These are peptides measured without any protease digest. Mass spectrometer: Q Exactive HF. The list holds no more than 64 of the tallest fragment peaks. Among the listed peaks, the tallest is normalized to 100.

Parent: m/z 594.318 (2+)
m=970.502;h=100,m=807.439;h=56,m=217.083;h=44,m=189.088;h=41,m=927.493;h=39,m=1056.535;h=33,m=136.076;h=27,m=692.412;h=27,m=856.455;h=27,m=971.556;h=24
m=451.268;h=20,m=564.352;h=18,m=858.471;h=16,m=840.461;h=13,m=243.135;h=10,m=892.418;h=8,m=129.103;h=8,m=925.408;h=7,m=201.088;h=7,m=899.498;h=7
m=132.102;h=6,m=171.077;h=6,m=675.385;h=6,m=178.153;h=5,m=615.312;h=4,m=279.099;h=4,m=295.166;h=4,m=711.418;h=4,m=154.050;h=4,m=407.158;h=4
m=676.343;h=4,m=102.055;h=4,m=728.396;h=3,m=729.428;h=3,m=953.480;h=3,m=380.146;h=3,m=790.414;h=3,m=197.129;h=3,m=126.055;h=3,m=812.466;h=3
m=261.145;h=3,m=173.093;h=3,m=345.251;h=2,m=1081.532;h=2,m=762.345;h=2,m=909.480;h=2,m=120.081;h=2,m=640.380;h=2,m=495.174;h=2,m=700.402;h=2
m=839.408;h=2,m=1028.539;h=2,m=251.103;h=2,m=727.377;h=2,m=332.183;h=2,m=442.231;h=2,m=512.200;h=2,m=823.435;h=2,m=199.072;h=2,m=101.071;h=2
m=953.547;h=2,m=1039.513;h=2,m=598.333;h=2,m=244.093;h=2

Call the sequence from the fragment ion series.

Neutral mass 1186.621 Da (precursor m/z 594.318, 2+).

y ladder (C-terminus first), start = water + proton (19.018):
y1 132.102: +113.084 = L/I
y2 261.145: +129.043 = E
y3 332.183: +71.038 = A
y ion 729.428: +397.245 = an open gap
y ion 858.471: +129.043 = E
y ion 971.556: +113.085 = L/I
Final y -> MH+: 216.07 = perhaps D + T, or E + S (order unknown)

b series, N-terminal end first, starting from the mass of a proton (1.007):
b2 217.083: +216.076 = perhaps C + L/I, or D + T, or E + S (order unknown)
b ion 615.312: +398.229 = an open gap
b ion 728.396: +113.084 = L/I
b ion 856.455: +128.059 = Q
b ion 927.493: +71.038 = A
b ion 1056.535: +129.042 = E
Mass difference, last b ion to MH+ minus H2O: 113.08 = L/I

b 615.312 plus y 729.428 differs from the neutral mass plus two protons by 156.10 = R

So far the sequence reads [216.076]LERLQAEL, with masses in place of the unread parts. Each L may be isoleucine.

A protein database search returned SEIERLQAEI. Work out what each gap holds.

- SE: calculated 216.075, observed 216.076
Its calculated mass is 1186.619 Da, and the precursor gives 1186.621.

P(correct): 99%
Ions assigned: imm Q = 101.07; imm E = 102.06; y1 = 132.10; internal-AE-CO = 173.09; a2 = 189.09; b2-H2O = 199.07; internal-AE = 201.09; b2 = 217.08; y2-H2O = 243.14; y2 = 261.15; y3 = 332.18; y4-H2O = 442.23; b5 = 615.31; a6 = 700.40; y6-H2O = 711.42; b6 = 728.40; y6 = 729.43; y7-H2O = 840.46; b7 = 856.46; y7 = 858.47; a8 = 899.50; b8-H2O = 909.48; b8 = 927.49; y8-H2O = 953.55; y8 = 971.56; a9 = 1028.54; b9-NH3 = 1039.51; b9 = 1056.54
Probable co-eluting peptide: SEYDQIRYI, 2+, precursor 593.79. Ions: y2 = 295.17; b3 = 380.15; y3 = 451.27; b4 = 495.17; y4 = 564.35; y5 = 692.41; y6 = 807.44; b7 = 892.42; y7 = 970.50